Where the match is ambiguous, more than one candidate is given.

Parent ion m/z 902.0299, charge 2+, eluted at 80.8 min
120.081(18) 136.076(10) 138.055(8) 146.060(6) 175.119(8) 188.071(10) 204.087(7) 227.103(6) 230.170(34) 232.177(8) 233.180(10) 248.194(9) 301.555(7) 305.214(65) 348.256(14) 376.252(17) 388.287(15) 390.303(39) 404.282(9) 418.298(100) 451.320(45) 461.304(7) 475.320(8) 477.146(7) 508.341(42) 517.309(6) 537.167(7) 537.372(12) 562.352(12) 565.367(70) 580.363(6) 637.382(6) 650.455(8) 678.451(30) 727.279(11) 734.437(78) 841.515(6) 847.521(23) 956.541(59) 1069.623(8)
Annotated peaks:
mz,ion
120.081,F immonium
136.076,Y immonium
227.103,internal PE
305.214,cleaved tag
390.303,a1
418.298,b1
451.320,y1
508.341,y2
537.372,a2
565.367,b2
637.382,y3
650.455,a3
678.451,b3
734.437,y4
841.515,b4
847.521,y5
956.541,b5
1069.623,b6
ID: (+304.21)-LFLYDLPEGK(+304.21)
Posterior probability: 0.99
Molecular formula: C74[13C]14H137N13[15N]4O22; Theoretical neutral mass: 1802.0475 Da; Explained intensity: 74%; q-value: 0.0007; From protein: Serine/threonine-protein kinase MRCK beta (Cdc42bpb, Q7TT49); Residues: 1127-1136; Stretches of unproven order: none

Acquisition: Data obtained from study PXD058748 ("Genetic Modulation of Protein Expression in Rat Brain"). The sample analysed here came from Rattus norvegicus. Sample details: material: whole brain. The digesting enzyme was trypsin. Tandem mass spectra were obtained on Orbitrap Fusion by means of HCD fragmentation.